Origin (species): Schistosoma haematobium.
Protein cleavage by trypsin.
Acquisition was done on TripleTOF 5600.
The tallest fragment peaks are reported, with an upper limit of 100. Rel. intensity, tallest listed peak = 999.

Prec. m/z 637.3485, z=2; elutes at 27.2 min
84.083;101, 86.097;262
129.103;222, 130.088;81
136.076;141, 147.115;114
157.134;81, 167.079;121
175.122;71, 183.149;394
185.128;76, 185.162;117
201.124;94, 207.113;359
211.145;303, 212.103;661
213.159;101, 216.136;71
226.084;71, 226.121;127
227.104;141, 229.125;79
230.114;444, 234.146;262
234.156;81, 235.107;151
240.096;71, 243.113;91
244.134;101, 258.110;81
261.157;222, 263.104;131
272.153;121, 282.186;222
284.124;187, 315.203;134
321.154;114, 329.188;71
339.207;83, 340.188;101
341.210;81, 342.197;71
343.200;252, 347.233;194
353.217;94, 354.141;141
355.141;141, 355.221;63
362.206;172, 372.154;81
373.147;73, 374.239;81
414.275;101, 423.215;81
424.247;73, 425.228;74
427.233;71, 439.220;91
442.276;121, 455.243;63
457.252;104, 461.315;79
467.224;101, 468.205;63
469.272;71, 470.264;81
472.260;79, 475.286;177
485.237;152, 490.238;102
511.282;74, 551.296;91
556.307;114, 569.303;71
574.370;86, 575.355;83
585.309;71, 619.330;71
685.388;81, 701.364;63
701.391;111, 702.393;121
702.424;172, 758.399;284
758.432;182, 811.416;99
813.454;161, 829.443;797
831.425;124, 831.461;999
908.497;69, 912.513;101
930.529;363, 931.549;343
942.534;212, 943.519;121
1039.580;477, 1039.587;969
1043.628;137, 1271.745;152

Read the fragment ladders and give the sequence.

The precursor has m/z 637.3485 and charge 2+, which gives a neutral mass of 1272.682 Da.

y series read C-terminus first; origin at water plus a proton (19.018):
y1 147.115: +128.097 = K
y2 261.157: +114.042 = N
y3 362.206: +101.049 = T
y4 475.286: +113.080 = L/I
y6 701.391: +226.105 = a gap consistent with E + P
y7 758.399: +57.008 = G
y8 829.443: +71.044 = A
y9 942.534: +113.091 = L/I
y10 1039.580: +97.046 = P
Final y -> MH+: 234.11 = a gap consistent with A + Y, or F + S, or H + P

Reading, N- to C-terminus: [234.11]PLAG[226.105]LTNK (unresolved stretches are given as masses). L stands for leucine or isoleucine, which have the same mass.

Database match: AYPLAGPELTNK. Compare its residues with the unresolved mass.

AY weighs 234.100, for the gap of 234.11.
PE weighs 226.095, for the gap of 226.105.
The whole peptide comes to 1272.671 Da, against 1272.682 measured.

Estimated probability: 0.99
Fragment matches: 147.115 y1, 261.157 y2, 362.206 y3, 475.286 y4, 701.391 y6, 758.399 y7, 829.443 y8, 942.534 y9, 1039.580 y10, 235.107 b2, 129.103 y1-H2O, 130.088 y1-NH3, 342.197 y6-H2O(2+), 811.416 y8-H2O, 511.282 y10-H2O(2+), 427.233 b4-H2O, 207.113 a2, 226.121 int(AGP), 284.124 int(GPE), 340.188 int(PEL), 86.097 immonium L/I, 136.076 immonium Y